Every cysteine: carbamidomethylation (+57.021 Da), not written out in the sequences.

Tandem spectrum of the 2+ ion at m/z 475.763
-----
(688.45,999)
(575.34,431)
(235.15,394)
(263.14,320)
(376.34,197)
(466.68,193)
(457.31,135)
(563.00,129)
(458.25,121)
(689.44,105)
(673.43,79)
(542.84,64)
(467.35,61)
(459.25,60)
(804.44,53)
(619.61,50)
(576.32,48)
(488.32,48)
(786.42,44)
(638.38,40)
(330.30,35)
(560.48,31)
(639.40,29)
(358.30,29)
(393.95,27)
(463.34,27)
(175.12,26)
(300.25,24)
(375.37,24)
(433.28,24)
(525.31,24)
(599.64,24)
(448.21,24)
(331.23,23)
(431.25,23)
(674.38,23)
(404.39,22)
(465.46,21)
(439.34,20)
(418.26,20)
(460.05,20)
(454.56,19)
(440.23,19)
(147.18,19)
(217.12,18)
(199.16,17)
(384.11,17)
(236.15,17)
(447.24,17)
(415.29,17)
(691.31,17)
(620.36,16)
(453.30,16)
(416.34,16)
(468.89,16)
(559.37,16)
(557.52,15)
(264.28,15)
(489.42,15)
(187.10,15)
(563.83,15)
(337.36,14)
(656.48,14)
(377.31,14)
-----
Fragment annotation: y4 at 488.32, y5 at 575.34, y6 at 688.45, b2 at 263.14, b3 at 376.34, b4 at 463.34, b7 at 804.44, b3-H2O at 358.30, b6-H2O at 673.43, b7-H2O at 786.42, a2 at 235.15, parent-H2O++ at 466.68, b3 M+1 at 377.31, y4 M+1 at 489.42, y5 M+1 at 576.32, b6-H2O M+1 at 674.38, y6 M+1 at 689.44
Rank 1: DFLSDLIK
Probability: 0.85
Intensity explained: 68%; Precursor neutral mass: 949.511 Da; Residues whose order the peaks leave open: D1-F2, D5-I7

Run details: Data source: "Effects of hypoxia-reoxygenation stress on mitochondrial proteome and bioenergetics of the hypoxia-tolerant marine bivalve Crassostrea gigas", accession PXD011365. Source organism: Magallana gigas. Protein digestion was performed with trypsin. Expect fragment mass errors of up to 0.5 m/z.